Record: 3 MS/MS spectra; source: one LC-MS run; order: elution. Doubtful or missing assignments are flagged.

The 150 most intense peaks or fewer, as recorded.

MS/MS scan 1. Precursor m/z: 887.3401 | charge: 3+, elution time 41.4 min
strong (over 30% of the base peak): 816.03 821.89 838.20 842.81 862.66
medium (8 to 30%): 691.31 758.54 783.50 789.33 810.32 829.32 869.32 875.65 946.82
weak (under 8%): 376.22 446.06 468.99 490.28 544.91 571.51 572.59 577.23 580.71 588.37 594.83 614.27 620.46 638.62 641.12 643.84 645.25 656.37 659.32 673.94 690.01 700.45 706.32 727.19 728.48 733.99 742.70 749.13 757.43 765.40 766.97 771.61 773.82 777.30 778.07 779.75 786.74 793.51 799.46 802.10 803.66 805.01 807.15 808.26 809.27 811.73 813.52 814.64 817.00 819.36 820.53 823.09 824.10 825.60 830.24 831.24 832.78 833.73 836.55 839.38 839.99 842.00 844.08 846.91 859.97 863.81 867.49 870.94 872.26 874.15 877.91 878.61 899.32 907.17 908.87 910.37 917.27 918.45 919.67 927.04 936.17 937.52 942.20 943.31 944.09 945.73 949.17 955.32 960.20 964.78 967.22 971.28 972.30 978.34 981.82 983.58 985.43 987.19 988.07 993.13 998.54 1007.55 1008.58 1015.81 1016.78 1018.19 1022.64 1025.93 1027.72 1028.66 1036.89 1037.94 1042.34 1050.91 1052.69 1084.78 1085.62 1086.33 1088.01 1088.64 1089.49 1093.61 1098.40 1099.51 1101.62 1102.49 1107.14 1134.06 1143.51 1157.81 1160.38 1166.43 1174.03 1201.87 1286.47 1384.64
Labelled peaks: 376.22: y1; 490.28: y2; 577.23: y3; 691.31: y4; 1102.49: y7; 659.32: b4; 869.32: y13-H3PO4++
Best hit: (tmt)-TDNVS(ph)DFS(ph)ESSDS(ph)ENSNK(tmt) [doubtful]; alternatively (tmt)-TDNVS(ph)DFS(ph)ES(ph)SDSENSNK(tmt) [doubtful]; alternatively (tmt)-TDNVS(ph)DFS(ph)ESS(ph)DSENSNK(tmt) [doubtful]; alternatively (tmt)-TDNVS(ph)DFSESS(ph)DS(ph)ENSNK(tmt) [doubtful]
These differ only in where the modification sits.

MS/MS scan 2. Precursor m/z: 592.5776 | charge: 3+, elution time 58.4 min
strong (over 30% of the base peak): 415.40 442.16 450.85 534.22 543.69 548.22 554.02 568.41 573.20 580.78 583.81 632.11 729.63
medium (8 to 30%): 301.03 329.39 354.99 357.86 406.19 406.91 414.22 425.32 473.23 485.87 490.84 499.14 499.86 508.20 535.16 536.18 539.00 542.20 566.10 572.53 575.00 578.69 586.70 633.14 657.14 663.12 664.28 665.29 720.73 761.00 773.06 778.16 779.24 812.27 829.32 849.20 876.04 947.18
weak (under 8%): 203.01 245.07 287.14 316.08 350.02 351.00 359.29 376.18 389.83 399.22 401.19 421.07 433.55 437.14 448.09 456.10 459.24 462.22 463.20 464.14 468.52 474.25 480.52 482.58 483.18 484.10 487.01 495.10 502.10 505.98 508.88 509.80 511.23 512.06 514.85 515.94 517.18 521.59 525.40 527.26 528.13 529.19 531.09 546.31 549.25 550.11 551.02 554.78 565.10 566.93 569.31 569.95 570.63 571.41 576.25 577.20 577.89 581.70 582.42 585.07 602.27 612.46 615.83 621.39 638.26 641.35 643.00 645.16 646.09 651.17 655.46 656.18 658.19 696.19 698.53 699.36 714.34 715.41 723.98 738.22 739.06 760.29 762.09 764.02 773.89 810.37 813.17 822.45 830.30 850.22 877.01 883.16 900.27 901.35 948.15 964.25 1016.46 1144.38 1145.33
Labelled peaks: 632.11: y5; 947.18: y8; 301.03: b1; 414.22: b2; 714.34: b5; 829.32: b6; 415.40: b6++; 450.85: b7++; 508.20: b8++; 1144.38: b9; 573.20: b9++; 437.14: y4-H3PO4; 534.22: y5-H3PO4; 663.12: y6-H3PO4; 964.25: y9-H3PO4; 499.14: b8-H2O++; 729.63: b12-H3PO4++; 773.06: b13-H3PO4++; 778.16: b12++ or y7-H3PO4; 586.70: p-H2O+++; 633.14: y5 iso1; 664.28: y6-H3PO4 iso1; 830.30: b6 iso1; 948.15: y8 iso1; 1145.33: b9 iso1
Best hit: (tmt)-ALENGDADEPS(ph)FSD [leaning]; alternatively (tmt)-ALENGDADEPSFS(ph)D [doubtful]
These differ only in where the modification sits.

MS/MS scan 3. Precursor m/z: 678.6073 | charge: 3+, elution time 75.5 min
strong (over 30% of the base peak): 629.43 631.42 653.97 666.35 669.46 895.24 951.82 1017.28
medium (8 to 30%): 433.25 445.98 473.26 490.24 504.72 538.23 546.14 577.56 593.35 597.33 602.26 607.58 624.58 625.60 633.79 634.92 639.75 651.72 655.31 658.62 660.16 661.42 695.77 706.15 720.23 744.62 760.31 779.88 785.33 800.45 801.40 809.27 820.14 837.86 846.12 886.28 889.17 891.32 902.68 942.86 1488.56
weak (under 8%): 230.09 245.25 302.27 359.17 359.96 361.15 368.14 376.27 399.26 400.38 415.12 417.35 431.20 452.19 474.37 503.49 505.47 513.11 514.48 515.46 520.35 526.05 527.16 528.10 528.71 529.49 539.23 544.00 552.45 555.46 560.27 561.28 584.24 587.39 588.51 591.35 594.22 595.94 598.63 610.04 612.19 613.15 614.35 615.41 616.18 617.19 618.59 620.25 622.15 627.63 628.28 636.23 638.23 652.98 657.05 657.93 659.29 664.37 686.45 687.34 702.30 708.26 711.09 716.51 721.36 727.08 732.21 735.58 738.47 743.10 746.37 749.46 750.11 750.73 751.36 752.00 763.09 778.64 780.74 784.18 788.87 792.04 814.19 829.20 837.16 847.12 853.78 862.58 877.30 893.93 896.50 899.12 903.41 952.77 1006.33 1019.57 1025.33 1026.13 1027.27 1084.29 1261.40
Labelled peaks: 245.25: y2; 417.35: y4; 546.14: y5; 746.37: y7; 490.24: b2; 706.15: b4; 891.32: b7; 1006.33: b8; 1488.56: b12; 744.62: b12++; 809.27: b13++; 837.86: b14++; 895.24: b15++; 951.82: b16++; 631.42: b11-H3PO4++; 695.77: b12-H3PO4++; 760.31: b13-H3PO4++; 800.45: b13-H2O++; 886.28: b15-H2O++; 942.86: b16-H2O++
Best hit: (tmt)-MESEGGADDS(ph)AEEGDLL [fairly confident]
Mods: a TMT 6/10/11-plex tag on the N-terminus and phosphorylation on S10
Share of listed intensity explained: 23%
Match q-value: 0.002
Termini: one end was not made by the enzyme

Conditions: Sample from Homo sapiens. The study examines how short (3 h) amino acid withdrawal remodels the phosphoproteome of cytosolic and nuclear fractions of HEK293T cells. Fractionated samples from fed and starved cells were combined by TMT labelling, enriched for phosphopeptides and split into high-pH fractions. Cleavage enzyme: trypsin. Instrument: Orbitrap Fusion Lumos (fragmentation by CID). Fragment tolerance: 0.5 m/z.